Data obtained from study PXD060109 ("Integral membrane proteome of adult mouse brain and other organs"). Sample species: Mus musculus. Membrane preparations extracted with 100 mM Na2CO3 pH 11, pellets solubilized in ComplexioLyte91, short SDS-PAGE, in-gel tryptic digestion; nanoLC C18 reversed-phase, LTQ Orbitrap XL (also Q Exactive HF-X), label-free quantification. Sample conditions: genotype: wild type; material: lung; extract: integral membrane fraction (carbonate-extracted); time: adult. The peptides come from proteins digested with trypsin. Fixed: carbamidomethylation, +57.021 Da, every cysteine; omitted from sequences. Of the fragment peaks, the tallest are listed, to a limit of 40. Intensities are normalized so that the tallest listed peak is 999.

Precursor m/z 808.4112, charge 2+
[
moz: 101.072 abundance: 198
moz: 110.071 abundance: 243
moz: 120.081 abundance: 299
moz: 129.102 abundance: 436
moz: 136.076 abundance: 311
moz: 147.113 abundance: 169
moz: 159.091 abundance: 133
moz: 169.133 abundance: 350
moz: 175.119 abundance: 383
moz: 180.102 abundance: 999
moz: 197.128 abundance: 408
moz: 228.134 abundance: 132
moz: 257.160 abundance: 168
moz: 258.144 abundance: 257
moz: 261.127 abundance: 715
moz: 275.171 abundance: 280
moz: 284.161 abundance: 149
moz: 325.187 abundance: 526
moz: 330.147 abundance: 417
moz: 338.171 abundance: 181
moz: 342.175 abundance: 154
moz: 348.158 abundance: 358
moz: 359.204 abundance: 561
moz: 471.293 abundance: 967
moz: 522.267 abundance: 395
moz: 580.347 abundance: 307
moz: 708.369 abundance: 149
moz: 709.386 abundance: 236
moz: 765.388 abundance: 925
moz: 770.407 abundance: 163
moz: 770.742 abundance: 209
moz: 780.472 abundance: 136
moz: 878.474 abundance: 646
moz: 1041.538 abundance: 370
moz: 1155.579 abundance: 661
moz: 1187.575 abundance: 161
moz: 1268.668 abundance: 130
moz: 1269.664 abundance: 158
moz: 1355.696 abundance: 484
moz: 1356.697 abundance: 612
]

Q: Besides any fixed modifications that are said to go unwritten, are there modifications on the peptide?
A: Yes. Present: oxidation on M2.

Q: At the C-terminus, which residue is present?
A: The residue is arginine (R).

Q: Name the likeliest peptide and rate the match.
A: LM(+15.99)SINYLGSVYPSR [very strong, 99%]

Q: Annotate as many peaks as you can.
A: y7 at 765.388, b2 at 261.127, y10 at 1155.579, y8 at 878.474, y12 M+1 at 1356.697, y3 at 359.204, y12 at 1355.696, b3-H2O at 330.147, b2-CH4SO at 197.128, y4 at 522.267, y1 at 175.119, y9 at 1041.538, b3 at 348.158, immonium Y at 136.076, LGS internal at 258.144, y11 M+1 at 1269.664, y3-NH3 at 342.175, b3-CH4SO at 284.161, y6 at 708.369, IN internal at 228.134, y11 at 1268.668

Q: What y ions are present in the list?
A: y1, y3, y4, y6, y7, y8, y9, y10, y11 and y12.